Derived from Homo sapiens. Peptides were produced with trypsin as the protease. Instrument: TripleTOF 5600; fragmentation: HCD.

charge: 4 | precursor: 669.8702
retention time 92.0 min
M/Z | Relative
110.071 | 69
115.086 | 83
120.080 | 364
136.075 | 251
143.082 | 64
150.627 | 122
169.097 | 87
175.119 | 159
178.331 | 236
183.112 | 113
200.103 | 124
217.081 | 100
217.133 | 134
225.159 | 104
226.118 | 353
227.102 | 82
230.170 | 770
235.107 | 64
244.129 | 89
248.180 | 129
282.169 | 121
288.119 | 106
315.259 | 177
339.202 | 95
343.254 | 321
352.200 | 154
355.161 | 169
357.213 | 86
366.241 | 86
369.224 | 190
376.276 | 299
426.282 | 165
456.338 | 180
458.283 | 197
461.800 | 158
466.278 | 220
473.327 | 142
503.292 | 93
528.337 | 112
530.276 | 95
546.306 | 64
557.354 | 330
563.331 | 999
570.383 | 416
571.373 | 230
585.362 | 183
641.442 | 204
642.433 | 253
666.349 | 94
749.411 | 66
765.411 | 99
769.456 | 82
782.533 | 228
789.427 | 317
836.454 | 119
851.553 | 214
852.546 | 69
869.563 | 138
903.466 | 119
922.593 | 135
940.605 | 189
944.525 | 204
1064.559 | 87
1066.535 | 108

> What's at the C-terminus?
Arginine, symbol R.

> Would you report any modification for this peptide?
Yes. What should be reported: a TMT 6/10/11-plex tag on the N-terminus.

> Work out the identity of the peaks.
115.086 = internal-AA-CO; 136.075 = immonium Y; 143.082 = internal-AA; 175.119 = y1; 200.103 = internal-AQ; 217.081 = internal-SE; 227.102 = internal-PE; 230.170 = cleaved tag; 282.169 = y5++; 288.119 = internal-SEA; 315.259 = a1; 343.254 = b1; 352.200 = y3-NH3; 357.213 = internal-GVIS; 369.224 = y3; 456.338 = b2; 466.278 = y4; 546.306 = y5-NH3; 563.331 = y5; 570.383 = b4; 782.533 = b6; 789.427 = y7; 851.553 = b7-H2O; 869.563 = b7; 903.466 = y8; 922.593 = b8-H2O; 940.605 = b8; 1066.535 = y9

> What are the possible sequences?
(tmt)-ILGGVISAISEAAAQYNPEPPPPR, probability 99%

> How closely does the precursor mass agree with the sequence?
m/z (calc) = 669.8694; error = +1.2 ppm.

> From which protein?
Calpain small subunit 1 (CAPNS1, P04632), residues 61 to 84.

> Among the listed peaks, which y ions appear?
y1, y3, y4, y5, y7, y8 and y9.